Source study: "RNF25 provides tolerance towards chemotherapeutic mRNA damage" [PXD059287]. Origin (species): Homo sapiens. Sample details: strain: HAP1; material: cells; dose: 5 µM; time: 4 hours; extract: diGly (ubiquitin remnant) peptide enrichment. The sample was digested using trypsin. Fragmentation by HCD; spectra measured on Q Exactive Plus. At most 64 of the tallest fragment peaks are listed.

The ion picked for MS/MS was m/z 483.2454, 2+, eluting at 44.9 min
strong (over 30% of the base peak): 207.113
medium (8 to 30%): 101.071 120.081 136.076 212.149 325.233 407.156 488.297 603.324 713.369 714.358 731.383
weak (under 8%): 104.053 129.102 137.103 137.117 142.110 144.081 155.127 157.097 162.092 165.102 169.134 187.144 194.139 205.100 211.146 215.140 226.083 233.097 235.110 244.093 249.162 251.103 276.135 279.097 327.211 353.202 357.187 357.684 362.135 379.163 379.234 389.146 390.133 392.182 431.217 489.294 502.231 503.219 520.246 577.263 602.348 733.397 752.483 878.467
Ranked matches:
#1 SFQDYLGK(+8) (prob. 0.99)
Theoretical neutral mass: 964.4745 Da
Intensity explained: 82%
Backbone bonds with an ion: 6 of 7
Neutral mass: 964.476 Da
Residues whose order the peaks leave open: S1-F2
Marked peaks:
155.127,y1
212.149,y2
325.233,y3
488.297,y4
603.324,y5
731.383,y6
235.110,b2
137.117,y1-H2O
194.139,y2-H2O
713.369,y6-H2O
714.358,y6-NH3
357.187,y6-H2O++
357.684,y6-NH3++
431.217,y7-NH3++
207.113,a2
244.093,QD internal
251.103,DY-CO internal
276.135,FQ internal
279.097,DY internal
392.182,DYL internal
407.156,QDY internal
101.071,Q immonium
120.081,F immonium
136.076,Y immonium